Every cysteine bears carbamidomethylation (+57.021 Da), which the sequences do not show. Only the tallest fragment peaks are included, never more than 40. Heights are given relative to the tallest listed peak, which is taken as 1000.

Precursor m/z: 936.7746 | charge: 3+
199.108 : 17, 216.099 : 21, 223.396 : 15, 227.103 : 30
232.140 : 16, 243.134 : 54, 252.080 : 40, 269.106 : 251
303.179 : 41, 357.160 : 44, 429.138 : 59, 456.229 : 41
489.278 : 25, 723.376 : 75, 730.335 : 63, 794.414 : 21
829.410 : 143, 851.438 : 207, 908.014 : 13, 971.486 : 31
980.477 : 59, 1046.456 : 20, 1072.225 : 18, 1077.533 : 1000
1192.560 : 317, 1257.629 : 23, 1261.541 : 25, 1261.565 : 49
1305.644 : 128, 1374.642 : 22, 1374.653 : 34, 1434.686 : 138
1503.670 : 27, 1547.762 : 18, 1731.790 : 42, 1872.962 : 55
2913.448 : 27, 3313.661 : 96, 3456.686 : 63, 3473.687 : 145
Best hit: GMGKPCVVGCSQIEIDPEGASFSVAGR
Est. probability: 99%
Monoisotopic mass: 2807.3041 Da
Mass error: -0.7 ppm
Explained intensity: 74%
Cleavages seen: 15 of 26
From protein: pyruvate, phosphate dikinase (ppdK, A0A060HQ59)
Position in protein: 459-485
Organism: Nitrososphaera viennensis
Fragment matches: 232.140 y2, 303.179 y3, 489.278 y5, 723.376 y7, 794.414 y8, 851.438 y9, 980.477 y10, 1077.533 y11, 1192.560 y12, 1305.644 y13, 1434.686 y14, 1547.762 y15, 730.335 b7, 829.410 b8, 1046.456 b10, 1261.541 b12, 1374.642 b13, 1503.670 b14, 1731.790 b16, 357.160 b4-NH3, 199.108 internal-PE-CO, 216.099 internal-SQ, 227.103 internal-PE, 243.134 internal-IE, 456.229 internal-PCVV

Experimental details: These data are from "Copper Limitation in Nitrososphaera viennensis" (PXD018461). The sample was sourced from Nitrososphaera viennensis EN76. Conditions of this sample: strain: EN76; material: cells; treatment: copper limitation (TETA chelator); time: 13 days; extract: TRIzol protein extract. Digestion of the proteins employed trypsin. Recorded on Q Exactive Plus. Note that fragments of known charge are reported as if singly charged.